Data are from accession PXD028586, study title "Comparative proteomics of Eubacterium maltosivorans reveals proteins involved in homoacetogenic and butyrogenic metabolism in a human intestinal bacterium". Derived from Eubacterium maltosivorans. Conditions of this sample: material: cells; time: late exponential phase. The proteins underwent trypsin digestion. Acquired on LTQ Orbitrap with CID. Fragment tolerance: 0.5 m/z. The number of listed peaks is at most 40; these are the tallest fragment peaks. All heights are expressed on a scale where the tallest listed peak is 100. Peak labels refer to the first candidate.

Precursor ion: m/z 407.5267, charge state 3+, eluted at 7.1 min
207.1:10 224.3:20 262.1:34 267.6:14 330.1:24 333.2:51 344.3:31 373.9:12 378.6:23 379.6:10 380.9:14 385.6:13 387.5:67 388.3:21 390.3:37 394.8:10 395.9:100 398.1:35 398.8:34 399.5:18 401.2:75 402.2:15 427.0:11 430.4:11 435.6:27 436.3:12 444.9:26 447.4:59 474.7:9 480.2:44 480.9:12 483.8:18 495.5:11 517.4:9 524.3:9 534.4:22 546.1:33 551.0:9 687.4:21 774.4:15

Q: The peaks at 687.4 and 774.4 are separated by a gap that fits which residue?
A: The observed gap, 87.0, agrees with the residue mass of serine (S), 87.0.

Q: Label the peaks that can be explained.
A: 224.3 y4²⁺; 262.1 y2; 267.6 y5²⁺; 333.2 y3; 344.3 b6²⁺; 387.5 b7²⁺; 444.9 b8²⁺; 447.4 y4; 480.2 b9²⁺; 524.3 b5; 534.4 y5; 687.4 b6; 774.4 b7

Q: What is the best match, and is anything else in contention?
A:
* VHATDYSNASR (0.99)